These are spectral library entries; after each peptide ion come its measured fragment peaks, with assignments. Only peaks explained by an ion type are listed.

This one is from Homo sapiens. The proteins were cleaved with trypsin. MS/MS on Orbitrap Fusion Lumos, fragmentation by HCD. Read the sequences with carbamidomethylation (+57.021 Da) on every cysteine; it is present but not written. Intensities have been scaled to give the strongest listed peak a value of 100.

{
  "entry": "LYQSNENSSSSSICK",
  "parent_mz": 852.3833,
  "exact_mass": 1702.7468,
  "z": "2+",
  "peaks": {"129.10": [9, "y1-H2O"], "130.09": [5, "y1-NH3"], "136.08": [59, "immonium Y"], "147.11": [16, "y1"], "198.09": [5, "int(QS-H2O)"], "216.10": [12, "int(QS)"], "244.09": [10, "int(NE)"], "249.16": [86, "a2"], "277.16": [30, "b2"], "289.13": [6, "y2-H2O"], "292.13": [21, "int(YQ)"], "307.14": [76, "y2"], "313.12": [10, "int(SNE-H2O)"], "331.13": [5, "int(SNE)"], "379.16": [6, "int(YQS)"], "405.21": [18, "b3"], "420.23": [12, "y3"], "492.25": [6, "b4"], "507.26": [29, "y4"], "594.29": [23, "y5"], "681.33": [23, "y6"], "705.31": [26, "y13-H2O(2+)"], "714.31": [6, "y13(2+)"], "718.31": [6, "b6-NH3"], "735.33": [6, "b6"], "768.36": [31, "y7"], "795.84": [8, "y14(2+)"], "855.39": [51, "y8"], "969.44": [65, "y9"], "1080.46": [6, "y10-H2O"], "1098.48": [36, "y10"], "1195.49": [8, "y11-NH3"], "1212.52": [41, "y11"], "1281.54": [14, "y12-H2O"], "1282.53": [20, "y12-NH3"], "1299.55": [100, "y12"], "1410.59": [18, "y13-NH3"], "1427.62": [22, "y13"]}
}
Probability: 0.99